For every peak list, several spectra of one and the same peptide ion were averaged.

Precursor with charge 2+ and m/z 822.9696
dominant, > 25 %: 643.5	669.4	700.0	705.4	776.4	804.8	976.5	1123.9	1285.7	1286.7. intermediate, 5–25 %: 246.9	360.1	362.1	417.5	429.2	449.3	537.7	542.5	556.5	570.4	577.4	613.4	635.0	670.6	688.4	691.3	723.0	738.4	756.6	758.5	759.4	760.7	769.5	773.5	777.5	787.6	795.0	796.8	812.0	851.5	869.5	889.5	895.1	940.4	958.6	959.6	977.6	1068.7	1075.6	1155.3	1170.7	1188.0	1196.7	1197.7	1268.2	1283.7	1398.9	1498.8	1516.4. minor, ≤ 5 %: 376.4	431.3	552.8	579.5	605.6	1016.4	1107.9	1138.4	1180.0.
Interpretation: VFLPLVSIAQQSTNK
Est. probability: 0.99
Mods: none
Elemental formula: C75H125N19O22
Monoisotopic mass: 1643.9247 Da
Cleavages seen: 12 of 14
Interpreted peaks: 360.1: b3 | 362.1: y3 | 429.2: a4 | 431.3: y4-18 | 449.3: y4 | 570.4: b5 | 577.4: y5 | 643.5: y12^2+ | 669.4: b6 | 670.6: b6 isotope | 688.4: y6-17 | 700.0: y13^2+ | 705.4: y6 | 738.4: b7-18 | 756.6: b7 | 773.5: y14^2+ | 776.4: y7 | 777.5: y7 isotope | 851.5: b8-18 | 869.5: b8 | 889.5: y8 | 958.6: y9-18 | 976.5: y9 | 977.6: y9 isotope | 1068.7: b10 | 1075.6: y10 | 1170.7: y11-18 | 1196.7: b11 | 1197.7: b11 isotope | 1283.7: b12 | 1285.7: y12 | 1286.7: y12 isotope | 1398.9: y13 | 1498.8: b14

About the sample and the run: Sample organism: Schizosaccharomyces pombe. Method used for fragmentation: CID. Fragment masses are of low resolution, good to about 0.5 m/z.